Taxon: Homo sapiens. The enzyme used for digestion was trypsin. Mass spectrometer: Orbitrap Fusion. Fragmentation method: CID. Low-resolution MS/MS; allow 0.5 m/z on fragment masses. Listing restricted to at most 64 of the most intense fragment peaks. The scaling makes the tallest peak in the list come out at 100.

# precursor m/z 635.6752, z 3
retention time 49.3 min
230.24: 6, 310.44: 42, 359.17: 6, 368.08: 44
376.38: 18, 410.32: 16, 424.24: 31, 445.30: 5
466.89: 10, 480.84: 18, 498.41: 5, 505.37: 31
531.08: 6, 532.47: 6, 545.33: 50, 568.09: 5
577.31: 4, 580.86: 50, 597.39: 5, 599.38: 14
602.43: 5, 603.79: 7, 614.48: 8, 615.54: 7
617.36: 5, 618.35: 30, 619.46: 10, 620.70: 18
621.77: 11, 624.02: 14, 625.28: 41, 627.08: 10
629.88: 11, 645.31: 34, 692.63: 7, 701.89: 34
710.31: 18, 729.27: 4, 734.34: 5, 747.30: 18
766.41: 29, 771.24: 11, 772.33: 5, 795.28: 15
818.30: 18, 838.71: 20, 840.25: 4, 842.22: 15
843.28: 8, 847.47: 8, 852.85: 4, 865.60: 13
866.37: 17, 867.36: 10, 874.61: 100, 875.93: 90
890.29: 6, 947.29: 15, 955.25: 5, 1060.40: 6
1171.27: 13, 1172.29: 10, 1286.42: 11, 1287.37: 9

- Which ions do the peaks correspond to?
  310.44: y3^2+ | 734.34: y4 | 368.08: y4^2+ | 568.09: y8^2+ | 766.41: y11^2+ | 795.28: y12^2+ | 771.24: b5 | 842.22: b6 | 1286.42: b10 | 866.37: b12^2+ | 602.43: y3-NH3 | 466.89: y6-H2O^2+ | 577.31: b9-H2O^2+ | 629.88: precursor-H2O^3+ | 772.33: b5 iso1 | 843.28: b6 iso1 | 1287.37: b10 iso1

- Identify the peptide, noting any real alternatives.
  (tmt)-SGSYFALTDDSK(tmt)R (near certain)

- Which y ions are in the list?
  y3, y4, y8, y11 and y12.